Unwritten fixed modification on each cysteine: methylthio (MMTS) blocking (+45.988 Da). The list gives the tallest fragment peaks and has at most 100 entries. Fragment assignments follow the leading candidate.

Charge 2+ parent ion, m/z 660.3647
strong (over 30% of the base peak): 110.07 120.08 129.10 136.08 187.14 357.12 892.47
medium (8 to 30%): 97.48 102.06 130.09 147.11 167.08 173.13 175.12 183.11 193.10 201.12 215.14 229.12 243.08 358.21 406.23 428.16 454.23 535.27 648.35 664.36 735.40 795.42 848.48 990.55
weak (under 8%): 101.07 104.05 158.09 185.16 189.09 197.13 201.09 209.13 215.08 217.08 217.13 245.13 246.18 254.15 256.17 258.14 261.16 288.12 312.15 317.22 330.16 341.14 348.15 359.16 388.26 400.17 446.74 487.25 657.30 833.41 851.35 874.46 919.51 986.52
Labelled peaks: {"y_1 +K": 147.11, "y_2 +V": 246.18, "y_3 +A": 317.22, "y_4 +A": 388.26, "y_6 +FE": 664.36, "y_7 +A": 735.40, "y_8 +L": 848.48, "y_9 +A": 919.51, "y_10 +A": 990.55, "b_2 +LS": 201.12, "b_3 +E": 330.16, "y_1-H2O": 129.10, "y_1-NH3": 130.09, "b_2-H2O": 183.11, "b_3-H2O": 312.15, "b_5-H2O": 454.23, "a_2": 173.13, "int AAL": 256.17, "int SEA": 288.12, "int AFE": 348.15, "int SEAA": 359.16, "imm(E)": 102.06, "imm(F)": 120.08}
Potential peptides:
* LSEAALAFEAAVK, probability 0.99
Modifications: none | Monoisotopic mass: 1318.7133 Da | Precursor error: +1.2 ppm | Intensity explained: 35% | Source protein: Peroxisomal targeting signal receptor (PEX5, P35056) | Species: Saccharomyces cerevisiae | Observed mass: 1318.715 Da | Residues the ladder does not order: L1-S2, F8-E9

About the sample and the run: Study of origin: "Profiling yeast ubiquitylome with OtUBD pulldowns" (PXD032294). The origin of the sample is Saccharomyces cerevisiae. Sample conditions: material: whole cell lysate, affinity pulldown eluate; medium: YPD; time: mid-exponential phase. Digested with trypsin. Acquired on Q Exactive.